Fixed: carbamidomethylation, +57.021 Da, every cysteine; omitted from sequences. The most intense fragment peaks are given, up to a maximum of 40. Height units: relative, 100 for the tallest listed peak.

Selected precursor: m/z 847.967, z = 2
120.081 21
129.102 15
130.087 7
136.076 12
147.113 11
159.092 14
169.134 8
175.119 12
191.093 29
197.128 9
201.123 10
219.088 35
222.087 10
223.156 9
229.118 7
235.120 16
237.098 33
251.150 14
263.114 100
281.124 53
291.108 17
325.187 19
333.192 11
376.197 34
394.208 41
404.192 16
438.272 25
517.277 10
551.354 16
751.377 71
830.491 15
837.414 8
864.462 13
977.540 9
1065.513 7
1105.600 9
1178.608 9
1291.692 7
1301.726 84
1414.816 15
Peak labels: y1 (147.11), y2 (333.19), y6 (751.38), y7 (864.46), y8 (977.54), y9 (1105.60), y11 (1301.73), y12 (1414.82), b2 (281.12), b3 (394.21), y1-H2O (129.10), y1-NH3 (130.09), b2-H2O (263.11), b3-H2O (376.20), int PV-CO (169.13), int PV (197.13), int HL-CO (223.16), int HL (251.15), int PVQ (325.19), int LPVQ (438.27), int PVQLL (551.35), imm. F (120.08), imm. W (159.09)
Proposed peptide: [Acetyl]-THLPVQLLPSSFWK [90%]
Modifications: acetylation on the N-terminus | Molecular formula: C82H123N19O20 | Theoretical neutral mass: 1693.9192 Da | Matched intensity: 71% | Backbone bonds with an ion: 8 of 13 | Protein: Sulfotransferase 1 family member D1 (Sult1d1, Q3UZZ6) | Residues: 107-120 | Taxon: Mus musculus | Measured neutral mass: 1693.919 Da | Order not fixed by the main ion series: T1-H2, P4-V5, P9-F12

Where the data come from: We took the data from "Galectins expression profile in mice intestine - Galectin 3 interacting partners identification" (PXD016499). The origin of the sample is Mus musculus. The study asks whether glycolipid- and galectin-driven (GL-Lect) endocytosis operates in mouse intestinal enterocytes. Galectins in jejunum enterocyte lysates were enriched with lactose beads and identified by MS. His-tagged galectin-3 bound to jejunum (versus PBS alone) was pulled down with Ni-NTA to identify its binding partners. Experimental condition: strain: C57BL/6; material: jejunum enterocytes. Cleavage enzyme: trypsin. Frag. method: HCD.